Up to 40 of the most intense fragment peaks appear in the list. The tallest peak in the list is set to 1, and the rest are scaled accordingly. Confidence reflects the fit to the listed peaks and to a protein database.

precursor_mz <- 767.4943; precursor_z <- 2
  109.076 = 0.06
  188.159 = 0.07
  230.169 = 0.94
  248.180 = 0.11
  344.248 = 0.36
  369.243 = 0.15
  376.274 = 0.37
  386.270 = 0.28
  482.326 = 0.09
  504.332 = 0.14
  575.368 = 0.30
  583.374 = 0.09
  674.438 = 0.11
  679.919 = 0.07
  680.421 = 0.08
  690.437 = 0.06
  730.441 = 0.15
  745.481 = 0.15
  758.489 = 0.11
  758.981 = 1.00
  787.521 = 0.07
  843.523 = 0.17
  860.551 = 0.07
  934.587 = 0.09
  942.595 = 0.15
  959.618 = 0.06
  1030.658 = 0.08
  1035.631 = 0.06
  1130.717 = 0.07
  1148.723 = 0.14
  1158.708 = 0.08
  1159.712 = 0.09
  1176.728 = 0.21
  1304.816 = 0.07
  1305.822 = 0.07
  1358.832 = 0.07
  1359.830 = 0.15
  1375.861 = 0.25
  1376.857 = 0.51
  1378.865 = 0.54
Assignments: tag ion 230.169 | y1 376.274 | b1 386.270 | b2-NH3 482.326 | y2 504.332 | y3 575.368 | b3-NH3 583.374 | y4 674.438 | b4-NH3 730.441 | precursor-H2O²⁺ 758.489 | precursor-NH3²⁺ 758.981 | y5 787.521 | b5-NH3 843.523 | b5 860.551 | y6 934.587 | b6-NH3 942.595 | b6 959.618 | b7 1030.658 | y7 1035.631 | y8-H2O 1130.717 | y8 1148.723 | b8 1158.708 | b8 isotope 1159.712
Sequence: [TMT6plex]-RLTFLVAQK[TMT6plex]
Confidence in the match: firm
Elemental formula: C66[13C]8H126N16[15N]2O16 | Precursor mass error: -4.4 ppm | Bond coverage: 8 of 8 | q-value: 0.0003 | Organism: Mus musculus | Measured neutral mass: 1532.974 Da | Order not fixed by the main ion series: none

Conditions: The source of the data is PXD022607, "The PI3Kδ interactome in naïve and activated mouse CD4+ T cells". The sample was sourced from Mus musculus. Sample conditions: material: CD4+ T cell blasts; extract: streptavidin affinity purification; mixed: p110δ-AviTag vs control pull-down, unstimulated vs TCR-stimulated. Digestion enzyme: trypsin. These are HCD spectra acquired on Q Exactive Plus.